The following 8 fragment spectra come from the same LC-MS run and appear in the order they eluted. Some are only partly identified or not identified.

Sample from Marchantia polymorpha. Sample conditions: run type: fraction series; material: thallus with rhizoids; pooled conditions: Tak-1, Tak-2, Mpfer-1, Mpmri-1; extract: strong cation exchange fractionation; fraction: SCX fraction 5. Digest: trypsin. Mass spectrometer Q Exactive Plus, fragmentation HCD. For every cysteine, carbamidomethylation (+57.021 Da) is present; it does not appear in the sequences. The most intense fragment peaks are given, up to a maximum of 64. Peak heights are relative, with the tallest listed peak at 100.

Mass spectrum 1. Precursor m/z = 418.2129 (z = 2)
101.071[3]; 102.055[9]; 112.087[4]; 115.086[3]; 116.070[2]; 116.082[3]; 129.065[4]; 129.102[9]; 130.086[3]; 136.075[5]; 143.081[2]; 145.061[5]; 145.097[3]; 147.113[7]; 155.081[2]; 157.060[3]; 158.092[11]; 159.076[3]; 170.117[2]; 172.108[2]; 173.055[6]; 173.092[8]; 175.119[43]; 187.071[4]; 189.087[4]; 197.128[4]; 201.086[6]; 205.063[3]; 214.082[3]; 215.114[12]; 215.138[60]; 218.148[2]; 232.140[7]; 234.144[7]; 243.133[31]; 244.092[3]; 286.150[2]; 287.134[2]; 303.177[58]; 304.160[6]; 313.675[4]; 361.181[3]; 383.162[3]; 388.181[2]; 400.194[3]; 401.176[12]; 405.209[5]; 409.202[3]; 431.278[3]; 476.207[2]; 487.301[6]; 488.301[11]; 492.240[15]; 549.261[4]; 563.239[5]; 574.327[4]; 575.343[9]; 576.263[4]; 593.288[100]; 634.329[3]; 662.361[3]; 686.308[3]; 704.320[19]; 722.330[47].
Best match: LESTTER
Reliability: doubtful
Next best: ELSTTER [doubtful]
Two adjacent residues could be the other way round.
Assignments (top candidate):
101.071[3] unassigned; 102.055[9] imm(E); 112.087[4] imm(R-NH3); 115.086[3] unassigned; 116.070[2] unassigned; 116.082[3] unassigned; 129.065[4] unassigned; 129.102[9] unassigned; 130.086[3] unassigned; 136.075[5] unassigned; 143.081[2] unassigned; 145.061[5] unassigned; 145.097[3] unassigned; 147.113[7] unassigned; 155.081[2] unassigned; 157.060[3] unassigned; 158.092[11] y1-NH3+; 159.076[3] unassigned; 170.117[2] unassigned; 172.108[2] unassigned; 173.055[6] unassigned; 173.092[8] unassigned; 175.119[43] y1+; 187.071[4] unassigned; 189.087[4] ST internal; 197.128[4] unassigned; 201.086[6] unassigned; 205.063[3] unassigned; 214.082[3] unassigned; 215.114[12] unassigned; 215.138[60] a2+; 218.148[2] unassigned; 232.140[7] unassigned; 234.144[7] unassigned; 243.133[31] b2+; 244.092[3] unassigned; 286.150[2] y2-H2O+; 287.134[2] y2-NH3+; 303.177[58] unassigned; 304.160[6] y2+; 313.675[4] unassigned; 361.181[3] unassigned; 383.162[3] unassigned; 388.181[2] y3-NH3+; 400.194[3] unassigned; 401.176[12] unassigned; 405.209[5] y3+; 409.202[3] precursor-H2O++; 431.278[3] unassigned; 476.207[2] unassigned; 487.301[6] unassigned; 488.301[11] unassigned; 492.240[15] unassigned; 549.261[4] unassigned; 563.239[5] unassigned; 574.327[4] unassigned; 575.343[9] unassigned; 576.263[4] y5-NH3+; 593.288[100] y5+; 634.329[3] unassigned; 662.361[3] unassigned; 686.308[3] unassigned; 704.320[19] y6-H2O+; 722.330[47] y6+.

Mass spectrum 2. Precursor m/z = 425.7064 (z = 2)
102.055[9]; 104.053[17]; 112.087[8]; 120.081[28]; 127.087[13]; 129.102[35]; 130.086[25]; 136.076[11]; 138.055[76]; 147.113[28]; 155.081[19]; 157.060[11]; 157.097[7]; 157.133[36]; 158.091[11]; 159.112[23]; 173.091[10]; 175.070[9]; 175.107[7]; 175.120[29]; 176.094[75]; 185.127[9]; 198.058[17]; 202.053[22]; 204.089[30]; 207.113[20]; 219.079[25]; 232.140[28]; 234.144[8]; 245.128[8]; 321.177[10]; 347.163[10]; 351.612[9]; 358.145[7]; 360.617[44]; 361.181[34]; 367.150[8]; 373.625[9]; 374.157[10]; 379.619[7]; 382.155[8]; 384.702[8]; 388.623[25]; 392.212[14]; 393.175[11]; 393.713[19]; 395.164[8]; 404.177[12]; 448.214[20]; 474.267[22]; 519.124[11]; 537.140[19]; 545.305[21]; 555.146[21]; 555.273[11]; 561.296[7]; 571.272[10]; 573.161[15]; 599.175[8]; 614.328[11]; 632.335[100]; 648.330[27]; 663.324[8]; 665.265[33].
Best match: AM[Oxidation]SAIEGR
Reliability: fairly confident
Bond coverage: 6 of 7; Residues the ladder does not order: A1-M2
Assignments:
102.055[9] imm(E); 104.053[17] imm(M); 112.087[8] imm(R-NH3); 120.081[28] unassigned; 127.087[13] unassigned; 129.102[35] unassigned; 130.086[25] unassigned; 136.076[11] unassigned; 138.055[76] unassigned; 147.113[28] unassigned; 155.081[19] b2-CH4SO+; 157.060[11] unassigned; 157.097[7] unassigned; 157.133[36] unassigned; 158.091[11] y1-NH3+; 159.112[23] unassigned; 173.091[10] unassigned; 175.070[9] unassigned; 175.107[7] unassigned; 175.120[29] y1+; 176.094[75] unassigned; 185.127[9] unassigned; 198.058[17] unassigned; 202.053[22] unassigned; 204.089[30] unassigned; 207.113[20] unassigned; 219.079[25] b2+; 232.140[28] y2+; 234.144[8] unassigned; 245.128[8] unassigned; 321.177[10] unassigned; 347.163[10] unassigned; 351.612[9] unassigned; 358.145[7] unassigned; 360.617[44] unassigned; 361.181[34] y3+; 367.150[8] unassigned; 373.625[9] unassigned; 374.157[10] unassigned; 379.619[7] unassigned; 382.155[8] unassigned; 384.702[8] unassigned; 388.623[25] unassigned; 392.212[14] unassigned; 393.175[11] unassigned; 393.713[19] unassigned; 395.164[8] unassigned; 404.177[12] unassigned; 448.214[20] unassigned; 474.267[22] y4+; 519.124[11] unassigned; 537.140[19] unassigned; 545.305[21] y5+; 555.146[21] unassigned; 555.273[11] b6-CH4SO+; 561.296[7] unassigned; 571.272[10] unassigned; 573.161[15] unassigned; 599.175[8] unassigned; 614.328[11] y6-H2O+; 632.335[100] y6+; 648.330[27] unassigned; 663.324[8] unassigned; 665.265[33] unassigned.

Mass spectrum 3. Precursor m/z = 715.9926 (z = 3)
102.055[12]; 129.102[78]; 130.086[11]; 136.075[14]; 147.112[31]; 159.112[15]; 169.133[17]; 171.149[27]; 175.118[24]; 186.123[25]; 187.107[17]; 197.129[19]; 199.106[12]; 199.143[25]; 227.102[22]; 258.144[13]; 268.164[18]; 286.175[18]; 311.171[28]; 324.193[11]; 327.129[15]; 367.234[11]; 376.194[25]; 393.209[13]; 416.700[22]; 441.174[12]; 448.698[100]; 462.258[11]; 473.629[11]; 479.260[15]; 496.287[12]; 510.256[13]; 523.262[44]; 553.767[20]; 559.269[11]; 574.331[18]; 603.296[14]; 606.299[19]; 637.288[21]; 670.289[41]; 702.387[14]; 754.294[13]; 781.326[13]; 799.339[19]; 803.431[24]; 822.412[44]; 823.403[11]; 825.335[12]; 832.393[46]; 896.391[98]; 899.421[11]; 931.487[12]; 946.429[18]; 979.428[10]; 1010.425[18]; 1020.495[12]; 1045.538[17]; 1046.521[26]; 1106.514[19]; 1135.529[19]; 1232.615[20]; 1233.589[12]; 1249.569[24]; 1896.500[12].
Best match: no confident match

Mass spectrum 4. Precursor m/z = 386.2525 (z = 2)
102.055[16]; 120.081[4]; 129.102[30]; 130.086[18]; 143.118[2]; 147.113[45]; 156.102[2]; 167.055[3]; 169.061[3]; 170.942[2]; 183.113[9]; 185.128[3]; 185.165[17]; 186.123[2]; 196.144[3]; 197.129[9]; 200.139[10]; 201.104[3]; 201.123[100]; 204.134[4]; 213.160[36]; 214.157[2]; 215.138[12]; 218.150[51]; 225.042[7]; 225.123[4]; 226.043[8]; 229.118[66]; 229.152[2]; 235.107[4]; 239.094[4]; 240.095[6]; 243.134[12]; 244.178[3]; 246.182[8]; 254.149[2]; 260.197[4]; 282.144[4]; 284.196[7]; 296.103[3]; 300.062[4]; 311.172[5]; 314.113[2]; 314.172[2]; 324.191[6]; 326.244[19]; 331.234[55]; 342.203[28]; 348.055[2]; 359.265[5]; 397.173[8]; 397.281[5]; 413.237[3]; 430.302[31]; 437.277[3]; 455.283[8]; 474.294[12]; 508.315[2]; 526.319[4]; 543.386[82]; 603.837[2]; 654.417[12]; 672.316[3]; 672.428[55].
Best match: VEIVLAK
Reliability: fairly confident
Bond coverage: 6 of 6; Residues the ladder does not order: none
Assignments:
102.055[16] imm(E); 120.081[4] unassigned; 129.102[30] y1-H2O+; 130.086[18] y1-NH3+; 143.118[2] unassigned; 147.113[45] y1+; 156.102[2] unassigned; 167.055[3] unassigned; 169.061[3] unassigned; 170.942[2] unassigned; 183.113[9] unassigned; 185.128[3] LA internal; 185.165[17] IV-CO internal; 186.123[2] unassigned; 196.144[3] unassigned; 197.129[9] unassigned; 200.139[10] y2-H2O+; 201.104[3] unassigned; 201.123[100] a2+; 204.134[4] unassigned; 213.160[36] IV internal; 214.157[2] unassigned; 215.138[12] EI-CO internal; 218.150[51] y2+; 225.042[7] unassigned; 225.123[4] EI-H2O internal; 226.043[8] unassigned; 229.118[66] b2+; 229.152[2] unassigned; 235.107[4] unassigned; 239.094[4] unassigned; 240.095[6] unassigned; 243.134[12] EI internal; 244.178[3] unassigned; 246.182[8] unassigned; 254.149[2] unassigned; 260.197[4] unassigned; 282.144[4] unassigned; 284.196[7] VLA internal; 296.103[3] unassigned; 300.062[4] unassigned; 311.172[5] unassigned; 314.113[2] unassigned; 314.172[2] unassigned; 324.191[6] b3-H2O+; 326.244[19] IVL internal; 331.234[55] y3+; 342.203[28] b3+; 348.055[2] unassigned; 359.265[5] unassigned; 397.173[8] unassigned; 397.281[5] IVLA internal; 413.237[3] unassigned; 430.302[31] y4+; 437.277[3] unassigned; 455.283[8] EIVL internal; 474.294[12] unassigned; 508.315[2] unassigned; 526.319[4] unassigned; 543.386[82] y5+; 603.837[2] unassigned; 654.417[12] y6-H2O+; 672.316[3] unassigned; 672.428[55] y6+.

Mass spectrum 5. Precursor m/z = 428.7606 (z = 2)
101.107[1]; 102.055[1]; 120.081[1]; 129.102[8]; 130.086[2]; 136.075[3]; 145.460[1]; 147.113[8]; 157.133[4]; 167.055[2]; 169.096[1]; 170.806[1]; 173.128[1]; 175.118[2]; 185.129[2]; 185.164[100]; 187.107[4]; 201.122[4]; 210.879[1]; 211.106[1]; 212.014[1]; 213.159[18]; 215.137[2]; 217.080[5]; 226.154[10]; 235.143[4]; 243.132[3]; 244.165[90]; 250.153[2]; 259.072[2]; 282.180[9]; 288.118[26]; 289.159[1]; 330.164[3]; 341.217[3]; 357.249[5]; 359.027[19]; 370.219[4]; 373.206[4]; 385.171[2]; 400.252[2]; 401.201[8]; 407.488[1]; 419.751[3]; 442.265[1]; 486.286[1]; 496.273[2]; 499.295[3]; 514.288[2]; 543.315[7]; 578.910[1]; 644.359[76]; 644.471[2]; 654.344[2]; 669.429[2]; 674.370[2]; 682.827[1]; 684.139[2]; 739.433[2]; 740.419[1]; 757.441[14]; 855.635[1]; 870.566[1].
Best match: VITDALPK
Reliability: fairly confident
Bond coverage: 6 of 7; Residues the ladder does not order: D4-A5
Assignments:
101.107[1] imm(K); 102.055[1] unassigned; 120.081[1] unassigned; 129.102[8] y1-H2O+; 130.086[2] y1-NH3+; 136.075[3] unassigned; 145.460[1] unassigned; 147.113[8] y1+; 157.133[4] AL-CO internal; 167.055[2] unassigned; 169.096[1] unassigned; 170.806[1] unassigned; 173.128[1] unassigned; 175.118[2] unassigned; 185.129[2] AL internal; 185.164[100] a2+; 187.107[4] unassigned; 201.122[4] unassigned; 210.879[1] unassigned; 211.106[1] unassigned; 212.014[1] unassigned; 213.159[18] b2+; 215.137[2] IT internal; 217.080[5] TD internal; 226.154[10] y2-H2O+; 235.143[4] unassigned; 243.132[3] unassigned; 244.165[90] y2+; 250.153[2] unassigned; 259.072[2] unassigned; 282.180[9] ALP internal; 288.118[26] TDA internal; 289.159[1] unassigned; 330.164[3] ITD internal; 341.217[3] unassigned; 357.249[5] y3+; 359.027[19] unassigned; 370.219[4] y7-H2O++; 373.206[4] unassigned; 385.171[2] unassigned; 400.252[2] unassigned; 401.201[8] ITDA internal; 407.488[1] unassigned; 419.751[3] precursor-H2O++; 442.265[1] unassigned; 486.286[1] unassigned; 496.273[2] unassigned; 499.295[3] unassigned; 514.288[2] unassigned; 543.315[7] y5+; 578.910[1] unassigned; 644.359[76] y6+; 644.471[2] unassigned; 654.344[2] unassigned; 669.429[2] unassigned; 674.370[2] unassigned; 682.827[1] unassigned; 684.139[2] unassigned; 739.433[2] y7-H2O+; 740.419[1] y7-NH3+; 757.441[14] y7+; 855.635[1] unassigned; 870.566[1] unassigned.

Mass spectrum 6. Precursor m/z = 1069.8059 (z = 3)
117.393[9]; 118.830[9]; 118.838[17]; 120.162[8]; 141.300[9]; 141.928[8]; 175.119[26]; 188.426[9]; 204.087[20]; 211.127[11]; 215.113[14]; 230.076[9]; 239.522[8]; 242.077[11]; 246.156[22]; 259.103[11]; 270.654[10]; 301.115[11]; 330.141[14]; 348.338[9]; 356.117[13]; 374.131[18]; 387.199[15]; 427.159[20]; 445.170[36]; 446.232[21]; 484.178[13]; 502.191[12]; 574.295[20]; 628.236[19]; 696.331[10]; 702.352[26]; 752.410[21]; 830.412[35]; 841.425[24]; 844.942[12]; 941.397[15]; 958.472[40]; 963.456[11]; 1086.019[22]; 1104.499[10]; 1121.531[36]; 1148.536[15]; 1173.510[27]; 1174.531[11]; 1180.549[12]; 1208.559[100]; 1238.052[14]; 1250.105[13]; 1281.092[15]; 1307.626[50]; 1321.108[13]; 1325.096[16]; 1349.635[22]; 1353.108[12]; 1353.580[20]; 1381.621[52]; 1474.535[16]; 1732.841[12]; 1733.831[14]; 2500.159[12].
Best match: unknown

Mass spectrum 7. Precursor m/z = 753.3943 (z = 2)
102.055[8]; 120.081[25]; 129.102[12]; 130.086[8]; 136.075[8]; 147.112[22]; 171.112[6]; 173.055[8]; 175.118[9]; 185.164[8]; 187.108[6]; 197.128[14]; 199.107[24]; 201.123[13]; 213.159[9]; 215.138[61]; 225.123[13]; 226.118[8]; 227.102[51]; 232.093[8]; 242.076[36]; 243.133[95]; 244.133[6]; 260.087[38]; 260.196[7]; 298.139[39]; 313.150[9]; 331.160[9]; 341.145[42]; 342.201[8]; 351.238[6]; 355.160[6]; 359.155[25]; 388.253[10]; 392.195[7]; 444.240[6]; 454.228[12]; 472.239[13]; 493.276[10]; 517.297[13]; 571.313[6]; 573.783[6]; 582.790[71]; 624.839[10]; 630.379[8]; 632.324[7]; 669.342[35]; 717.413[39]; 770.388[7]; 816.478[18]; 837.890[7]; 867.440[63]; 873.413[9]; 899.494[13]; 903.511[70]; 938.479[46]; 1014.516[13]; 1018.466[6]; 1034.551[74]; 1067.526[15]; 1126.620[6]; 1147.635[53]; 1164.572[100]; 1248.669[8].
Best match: DGSVLMSVSLEQLK
Reliability: confident
Bond coverage: 12 of 13; Residues the ladder does not order: D1-G2
Assignments:
102.055[8] imm(E); 120.081[25] unassigned; 129.102[12] y1-H2O+; 130.086[8] y1-NH3+; 136.075[8] unassigned; 147.112[22] y1+; 171.112[6] unassigned; 173.055[8] b2+; 175.118[9] unassigned; 185.164[8] unassigned; 187.108[6] unassigned; 197.128[14] unassigned; 199.107[24] unassigned; 201.123[13] unassigned; 213.159[9] unassigned; 215.138[61] unassigned; 225.123[13] unassigned; 226.118[8] unassigned; 227.102[51] unassigned; 232.093[8] a3+; 242.076[36] b3-H2O+; 243.133[95] unassigned; 244.133[6] unassigned; 260.087[38] b3+; 260.196[7] y2+; 298.139[39] unassigned; 313.150[9] unassigned; 331.160[9] a4+; 341.145[42] b4-H2O+; 342.201[8] unassigned; 351.238[6] unassigned; 355.160[6] unassigned; 359.155[25] b4+; 388.253[10] y3+; 392.195[7] unassigned; 444.240[6] unassigned; 454.228[12] b5-H2O+; 472.239[13] b5+; 493.276[10] unassigned; 517.297[13] y4+; 571.313[6] unassigned; 573.783[6] unassigned; 582.790[71] unassigned; 624.839[10] unassigned; 630.379[8] y5+; 632.324[7] unassigned; 669.342[35] unassigned; 717.413[39] y6+; 770.388[7] unassigned; 816.478[18] y7+; 837.890[7] unassigned; 867.440[63] unassigned; 873.413[9] unassigned; 899.494[13] unassigned; 903.511[70] y8+; 938.479[46] unassigned; 1014.516[13] unassigned; 1018.466[6] unassigned; 1034.551[74] y9+; 1067.526[15] unassigned; 1126.620[6] unassigned; 1147.635[53] y10+; 1164.572[100] unassigned; 1248.669[8] unassigned.

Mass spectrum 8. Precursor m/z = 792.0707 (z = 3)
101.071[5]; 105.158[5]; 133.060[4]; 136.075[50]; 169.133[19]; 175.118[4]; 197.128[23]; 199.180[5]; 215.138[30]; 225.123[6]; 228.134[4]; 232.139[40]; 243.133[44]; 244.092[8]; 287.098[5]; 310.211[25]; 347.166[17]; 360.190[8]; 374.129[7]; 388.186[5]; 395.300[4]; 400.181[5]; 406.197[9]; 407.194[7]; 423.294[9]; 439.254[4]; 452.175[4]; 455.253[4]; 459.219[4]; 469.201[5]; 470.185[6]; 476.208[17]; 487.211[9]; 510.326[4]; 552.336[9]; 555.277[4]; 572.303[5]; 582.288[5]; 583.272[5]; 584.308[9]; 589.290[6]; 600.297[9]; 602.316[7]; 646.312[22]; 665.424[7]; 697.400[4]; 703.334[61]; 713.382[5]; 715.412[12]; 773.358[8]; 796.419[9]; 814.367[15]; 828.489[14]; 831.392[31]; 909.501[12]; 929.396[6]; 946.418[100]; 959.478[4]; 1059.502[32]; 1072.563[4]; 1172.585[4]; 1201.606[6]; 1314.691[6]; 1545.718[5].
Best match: not identified